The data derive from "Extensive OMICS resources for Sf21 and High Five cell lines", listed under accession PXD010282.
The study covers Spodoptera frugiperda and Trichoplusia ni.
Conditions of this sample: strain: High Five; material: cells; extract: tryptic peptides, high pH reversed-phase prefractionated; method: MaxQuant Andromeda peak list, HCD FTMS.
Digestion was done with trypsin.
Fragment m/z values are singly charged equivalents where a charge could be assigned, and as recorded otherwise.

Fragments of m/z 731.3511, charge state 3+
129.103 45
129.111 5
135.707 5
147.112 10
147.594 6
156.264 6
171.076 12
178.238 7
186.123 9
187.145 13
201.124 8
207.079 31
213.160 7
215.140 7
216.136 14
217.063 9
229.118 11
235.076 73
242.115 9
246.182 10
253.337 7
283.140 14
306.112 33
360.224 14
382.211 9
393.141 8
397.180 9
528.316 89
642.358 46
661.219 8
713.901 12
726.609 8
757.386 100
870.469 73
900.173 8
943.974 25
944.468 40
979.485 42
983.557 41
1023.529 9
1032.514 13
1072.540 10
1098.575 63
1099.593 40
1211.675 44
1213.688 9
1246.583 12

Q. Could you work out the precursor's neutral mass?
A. Mass (neutral) 2191.031 Da, computed as (m/z − 1.00728) × 3.

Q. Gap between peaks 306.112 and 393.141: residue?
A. A difference of 87.029 is observed; it matches serine (S), residue mass 87.032.

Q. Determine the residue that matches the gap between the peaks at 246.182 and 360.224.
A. The interval measures 114.042 and matches asparagine (N), residue mass 114.043.

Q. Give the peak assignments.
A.
- 129.103: y(1)-H2O
- 147.112: y(1)
- 171.076: b(2)-CH4SO
- 201.124: int ID-CO
- 207.079: a(2)
- 216.136: y(4)++
- 217.063: b(2)-H2O
- 229.118: int ID
- 235.076: b(2)
- 242.115: b(3)-CH4SO
- 246.182: y(2)
- 283.140: int NPA
- 306.112: b(3)
- 360.224: y(3)
- 382.211: int PANV
- 393.141: b(4)
- 528.316: y(5)
- 642.358: y(6)
- 713.901: y(13)++
- 757.386: y(7)
- 870.469: y(8)
- 943.974: y(17)++
- 944.468: y(17)++ isotope
- 979.485: y(18)++
- 983.557: y(9)
- 1098.575: y(10)
- 1211.675: y(11)

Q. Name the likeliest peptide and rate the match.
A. M(+15.99)SASEEDSKIDLLDNPANVK
ID confidence: confident, 99%

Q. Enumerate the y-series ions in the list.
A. y1, y2, y3, y4, y5, y6, y7, y8, y9, y10, y11, y13, y17 and y18.

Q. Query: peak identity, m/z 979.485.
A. m/z 979.485 is y(18)++: the last 18 residues (ASEEDSKIDLLDNPANVK), charge 2+.

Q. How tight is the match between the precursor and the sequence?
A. By calculation the m/z is 731.3511, which means an error of 0.0 ppm.

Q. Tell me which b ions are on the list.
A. b2, b3 and b4.